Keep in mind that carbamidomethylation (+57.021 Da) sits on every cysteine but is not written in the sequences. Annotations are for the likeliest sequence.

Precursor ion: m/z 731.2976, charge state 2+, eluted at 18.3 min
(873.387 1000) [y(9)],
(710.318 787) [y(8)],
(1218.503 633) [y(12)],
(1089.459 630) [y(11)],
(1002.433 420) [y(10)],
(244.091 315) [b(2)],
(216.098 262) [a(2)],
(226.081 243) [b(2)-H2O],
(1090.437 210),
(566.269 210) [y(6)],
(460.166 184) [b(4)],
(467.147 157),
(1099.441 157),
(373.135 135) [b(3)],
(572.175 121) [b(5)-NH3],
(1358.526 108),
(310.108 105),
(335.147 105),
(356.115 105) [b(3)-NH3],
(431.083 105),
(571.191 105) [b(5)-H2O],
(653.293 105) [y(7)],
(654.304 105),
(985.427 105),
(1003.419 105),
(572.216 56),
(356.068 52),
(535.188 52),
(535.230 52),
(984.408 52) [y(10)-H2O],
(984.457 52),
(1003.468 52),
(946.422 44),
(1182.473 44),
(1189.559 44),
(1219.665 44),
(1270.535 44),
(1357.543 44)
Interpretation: NEESEYGSGYGGGR (prob. 99%)
PTMs: none
Theoretical neutral mass: 1460.5804 Da
Error: +0.2 ppm
Cleavages seen: 7 of 13
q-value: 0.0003
From protein: Uncharacterized protein At5g39570 (LOC101495178, A0A1S2XHF9)
Residues whose order the peaks leave open: N1-E2, G9-R14

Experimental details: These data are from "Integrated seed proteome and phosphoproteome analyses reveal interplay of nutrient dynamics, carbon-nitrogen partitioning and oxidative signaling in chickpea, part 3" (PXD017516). The biological source of the sample is Cicer arietinum. The proteins had been digested by trypsin. Instrument = TripleTOF 6600.